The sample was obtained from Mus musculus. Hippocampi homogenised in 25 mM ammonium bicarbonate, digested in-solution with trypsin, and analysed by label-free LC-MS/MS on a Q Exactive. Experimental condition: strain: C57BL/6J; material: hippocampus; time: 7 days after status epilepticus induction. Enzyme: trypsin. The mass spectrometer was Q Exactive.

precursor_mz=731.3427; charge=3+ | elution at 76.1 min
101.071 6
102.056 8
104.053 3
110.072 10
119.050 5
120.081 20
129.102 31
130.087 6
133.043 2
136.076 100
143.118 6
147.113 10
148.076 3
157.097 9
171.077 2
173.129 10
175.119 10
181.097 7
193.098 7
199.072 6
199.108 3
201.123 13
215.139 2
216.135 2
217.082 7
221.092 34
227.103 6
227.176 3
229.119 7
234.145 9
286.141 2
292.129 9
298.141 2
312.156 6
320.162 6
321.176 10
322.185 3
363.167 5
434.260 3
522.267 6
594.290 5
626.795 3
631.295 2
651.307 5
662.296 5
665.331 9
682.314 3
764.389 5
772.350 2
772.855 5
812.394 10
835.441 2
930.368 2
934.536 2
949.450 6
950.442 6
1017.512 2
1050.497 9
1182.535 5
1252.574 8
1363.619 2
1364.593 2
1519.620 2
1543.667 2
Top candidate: YGVESIYQAMTHFAC[Carbamidomethyl]LSSK
Match probability: 99%
Close rivals: none found
Modifications: carbamidomethylation on C15
Error: -0.7 ppm
Share of listed intensity explained: 78%
Protein: Protein unc-13 homolog A (Unc13a, Q4KUS2)
Protein's organism: Mus musculus
Observed mass: 2191.006 Da
Order not fixed by the main ion series: Y1-G2, E4-I6, A9-M10, H12-F13
Identified fragments:
101.071  Q immonium
102.056  E immonium
104.053  M immonium
110.072  H immonium
120.081  F immonium
129.102  y1-H2O
130.087  y1-NH3
133.043  C(cam) immonium
136.076  Y immonium
147.113  y1
157.097  internal GV
173.129  internal SI-CO
193.098  a2
199.072  internal ES-H2O
201.123  internal SI
216.135  y2-H2O
217.082  internal ES
221.092  b2
229.119  internal VE
234.145  y2
286.141  internal GVE
292.129  internal YQ
320.162  b3
321.176  y3
363.167  internal YQA
434.260  y4
594.290  y5
626.795  y11++
665.331  y6
682.314  b12-NH3++
772.350  y13++
812.394  b7
949.450  y8
1050.497  y9
1252.574  y11
1363.619  b12-NH3